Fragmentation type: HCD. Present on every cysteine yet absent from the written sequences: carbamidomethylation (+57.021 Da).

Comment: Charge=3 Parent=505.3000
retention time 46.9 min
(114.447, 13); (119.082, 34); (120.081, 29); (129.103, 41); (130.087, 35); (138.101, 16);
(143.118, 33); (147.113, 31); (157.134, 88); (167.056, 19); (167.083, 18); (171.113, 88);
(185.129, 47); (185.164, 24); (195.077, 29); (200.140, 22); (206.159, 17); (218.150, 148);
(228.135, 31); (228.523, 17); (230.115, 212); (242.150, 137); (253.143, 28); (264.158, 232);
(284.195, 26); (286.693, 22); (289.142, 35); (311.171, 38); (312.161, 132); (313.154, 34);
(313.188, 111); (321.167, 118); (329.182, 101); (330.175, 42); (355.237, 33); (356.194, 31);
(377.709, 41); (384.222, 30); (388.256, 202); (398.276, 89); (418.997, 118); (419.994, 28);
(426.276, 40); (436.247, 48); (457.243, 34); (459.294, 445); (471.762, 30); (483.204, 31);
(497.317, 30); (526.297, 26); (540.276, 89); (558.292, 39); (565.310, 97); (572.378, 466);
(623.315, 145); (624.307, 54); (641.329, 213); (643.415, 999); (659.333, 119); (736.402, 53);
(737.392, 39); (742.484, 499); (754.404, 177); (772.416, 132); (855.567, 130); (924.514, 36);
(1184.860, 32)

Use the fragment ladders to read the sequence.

For precursor m/z 505.3000 and charge 3+: neutral mass 1512.878 Da.

y series, read from the C-terminus, beginning at water plus a proton (19.018):
y1 147.113: +128.095 = K
y2 218.150: +71.037 = A
y4 388.256: +170.106 = a gap (could be A + V, or G + L/I, in either order)
y5 459.294: +71.038 = A
y6 572.378: +113.084 = L/I
y7 643.415: +71.037 = A
y8 742.484: +99.069 = V
y9 855.567: +113.083 = L/I
How far from the last y ion to MH+? 658.32 = residues left unassigned

b ions: N-terminus first, starting mass one proton (1.007):
b2 230.115: +229.108 = a gap (could be Q + T, in either order)
b3 329.182: +99.067 = V
b4 457.243: +128.061 = Q
b5 558.292: +101.049 = T
b6 659.333: +101.041 = T
b7 772.416: +113.083 = L/I

Partial sequence: [229.108 Da]VQTTLVALA[170.106 Da]AK. L = Leu or Ile.

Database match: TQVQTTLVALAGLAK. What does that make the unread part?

229.108 Da is TQ, whose residues add up to 229.106.
170.106 Da is GL, whose residues add up to 170.106.
The whole peptide comes to 1512.888 Da, against 1512.878 measured.

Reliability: 90%
Identified fragments: 147.113 (y1); 218.150 (y2); 388.256 (y4); 459.294 (y5); 572.378 (y6); 286.693 (y6²⁺); 643.415 (y7); 742.484 (y8); 855.567 (y9); 230.115 (b2); 329.182 (b3); 457.243 (b4); 558.292 (b5); 659.333 (b6); 772.416 (b7); 129.103 (y1-H2O); 130.087 (y1-NH3); 200.140 (y2-H2O); 311.171 (b3-H2O); 540.276 (b5-H2O); 641.329 (b6-H2O); 924.514 (b9-H2O); 143.118 (int. VA-CO); 157.134 (int. AL-CO); 171.113 (int. VA); 185.129 (int. AL); 228.135 (int. QV); 242.150 (int. LAG); 284.195 (int. LVA); 313.188 (int. ALAG); 355.237 (int. VALA); 356.194 (int. QVQ)